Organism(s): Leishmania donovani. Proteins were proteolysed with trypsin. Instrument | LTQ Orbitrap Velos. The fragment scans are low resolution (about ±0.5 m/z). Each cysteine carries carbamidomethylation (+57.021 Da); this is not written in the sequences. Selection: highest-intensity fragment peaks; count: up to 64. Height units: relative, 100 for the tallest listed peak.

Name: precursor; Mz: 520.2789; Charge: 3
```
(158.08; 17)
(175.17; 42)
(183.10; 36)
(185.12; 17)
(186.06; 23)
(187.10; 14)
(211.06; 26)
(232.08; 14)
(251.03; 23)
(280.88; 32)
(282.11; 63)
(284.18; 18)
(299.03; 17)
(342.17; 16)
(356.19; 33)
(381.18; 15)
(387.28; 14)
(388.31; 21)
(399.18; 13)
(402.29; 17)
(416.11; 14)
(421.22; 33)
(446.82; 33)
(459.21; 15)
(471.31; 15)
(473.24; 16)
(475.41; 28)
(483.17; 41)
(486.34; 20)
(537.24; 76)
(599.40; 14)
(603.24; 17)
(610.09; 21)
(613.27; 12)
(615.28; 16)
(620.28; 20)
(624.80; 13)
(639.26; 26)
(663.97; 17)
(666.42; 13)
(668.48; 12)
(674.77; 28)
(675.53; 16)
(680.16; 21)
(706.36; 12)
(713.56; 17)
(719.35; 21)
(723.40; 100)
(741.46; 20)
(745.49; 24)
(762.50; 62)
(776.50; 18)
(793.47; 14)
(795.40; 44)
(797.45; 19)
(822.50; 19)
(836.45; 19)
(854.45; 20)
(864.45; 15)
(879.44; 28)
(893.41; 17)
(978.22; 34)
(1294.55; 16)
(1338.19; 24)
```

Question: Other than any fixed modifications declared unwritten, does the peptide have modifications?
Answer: No.

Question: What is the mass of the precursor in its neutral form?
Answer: Multiplying (m/z − 1.00728) by 3 gives a neutral mass of 1557.815 Da.

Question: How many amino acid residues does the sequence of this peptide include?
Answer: 15 residues long.

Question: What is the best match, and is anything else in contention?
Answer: LPAGGFHGVGQLYSR
Estimated probability: 98%
Close rivals: none close

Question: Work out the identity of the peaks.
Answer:
723.40: y6 or y14 2+
282.11: b3
175.17: y1
183.10: a2
674.77: y13 2+
879.44: y8
639.26: y12 2+
211.06: b2
680.16: b7
719.35: b8-H2O
822.50: y7
836.45: b9
158.08: y1-NH3
893.41: b10
666.42: y5
706.36: y6-NH3

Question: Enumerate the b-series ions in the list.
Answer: b2, b3, b7, b9 and b10.

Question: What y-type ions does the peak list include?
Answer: y1, y5, y7, y8, y12 and y13.

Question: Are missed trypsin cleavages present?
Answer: It has none.